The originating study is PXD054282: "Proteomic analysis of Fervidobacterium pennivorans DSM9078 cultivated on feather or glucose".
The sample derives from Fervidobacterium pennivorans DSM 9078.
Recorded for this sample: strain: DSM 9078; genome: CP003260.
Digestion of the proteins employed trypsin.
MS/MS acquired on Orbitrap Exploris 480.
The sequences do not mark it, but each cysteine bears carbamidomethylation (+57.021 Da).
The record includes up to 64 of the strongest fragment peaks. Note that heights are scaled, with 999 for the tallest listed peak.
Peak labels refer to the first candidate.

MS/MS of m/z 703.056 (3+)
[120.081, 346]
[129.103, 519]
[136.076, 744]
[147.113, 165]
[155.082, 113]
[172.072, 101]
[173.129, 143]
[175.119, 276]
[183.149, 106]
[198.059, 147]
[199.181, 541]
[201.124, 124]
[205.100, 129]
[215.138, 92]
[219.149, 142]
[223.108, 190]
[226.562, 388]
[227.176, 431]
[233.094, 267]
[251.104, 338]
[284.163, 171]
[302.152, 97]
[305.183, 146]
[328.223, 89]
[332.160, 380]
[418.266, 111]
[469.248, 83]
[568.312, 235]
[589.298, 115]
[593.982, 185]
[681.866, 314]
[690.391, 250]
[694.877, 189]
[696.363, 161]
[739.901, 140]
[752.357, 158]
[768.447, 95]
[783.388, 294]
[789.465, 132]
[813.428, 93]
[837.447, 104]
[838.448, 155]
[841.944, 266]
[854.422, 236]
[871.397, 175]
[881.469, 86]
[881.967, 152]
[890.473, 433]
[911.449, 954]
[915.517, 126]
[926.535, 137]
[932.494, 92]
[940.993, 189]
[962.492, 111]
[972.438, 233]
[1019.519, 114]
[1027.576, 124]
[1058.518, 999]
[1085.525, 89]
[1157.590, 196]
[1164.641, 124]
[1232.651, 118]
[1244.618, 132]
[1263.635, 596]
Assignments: [(175.119, "y1"), (690.391, "y6"), (789.465, "y7"), (926.535, "y8"), (1027.576, "y9"), (1164.641, "y10"), (739.901, "y13++"), (813.428, "y14++"), (841.944, "y15++"), (890.473, "y16++"), (593.982, "y16+++"), (940.993, "y17++"), (227.176, "b2"), (328.223, "b3"), (881.469, "y16-H2O++"), (881.967, "y16-NH3++"), (932.494, "y17-NH3++"), (199.181, "a2"), (302.152, "int PGF"), (120.081, "Imm-F")]
Top candidate: IITPGFVNTHTHVAMSLLR (99%)
Elemental formula: C95H155N27O25S | Bonds covered: 11 of 18 | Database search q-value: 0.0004 | Taxon: Fervidobacterium pennivorans | Precursor neutral mass: 2106.146 Da | Order not fixed by the main ion series: V7-T9, A14-L18
Apparently also in the isolation window: LSTMGNLKPFGPLYENAQK [z=3] - y1 147.113, b2 201.124, y5 589.298, y6 752.357, y8 962.492, y9 1019.519, y11 1263.635